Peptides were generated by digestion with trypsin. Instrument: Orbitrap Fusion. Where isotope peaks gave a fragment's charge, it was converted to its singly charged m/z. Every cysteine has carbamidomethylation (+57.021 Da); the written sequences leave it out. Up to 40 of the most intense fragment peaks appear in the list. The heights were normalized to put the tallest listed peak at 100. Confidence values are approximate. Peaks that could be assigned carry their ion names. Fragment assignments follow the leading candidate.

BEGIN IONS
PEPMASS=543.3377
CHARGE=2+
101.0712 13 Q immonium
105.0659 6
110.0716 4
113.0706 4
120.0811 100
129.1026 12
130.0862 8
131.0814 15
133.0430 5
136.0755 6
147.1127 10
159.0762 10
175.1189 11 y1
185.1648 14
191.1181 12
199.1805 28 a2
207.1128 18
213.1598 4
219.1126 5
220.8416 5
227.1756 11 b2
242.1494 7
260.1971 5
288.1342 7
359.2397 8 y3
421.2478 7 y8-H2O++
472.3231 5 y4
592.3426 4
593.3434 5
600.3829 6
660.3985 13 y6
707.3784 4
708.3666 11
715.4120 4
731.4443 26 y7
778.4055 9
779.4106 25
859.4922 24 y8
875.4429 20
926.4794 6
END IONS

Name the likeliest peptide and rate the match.
LLQASTIALR
Estimated confidence: 99%

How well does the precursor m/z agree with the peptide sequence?
Using the theoretical m/z of 543.3375, one obtains an error of +0.4 ppm.

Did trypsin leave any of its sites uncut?
Count: 0.

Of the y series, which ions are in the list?
y1, y3, y4, y6, y7 and y8.

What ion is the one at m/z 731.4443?
The ion y7 accounts for m/z 731.4443: the last 7 residues (ASTIALR), charge 1+.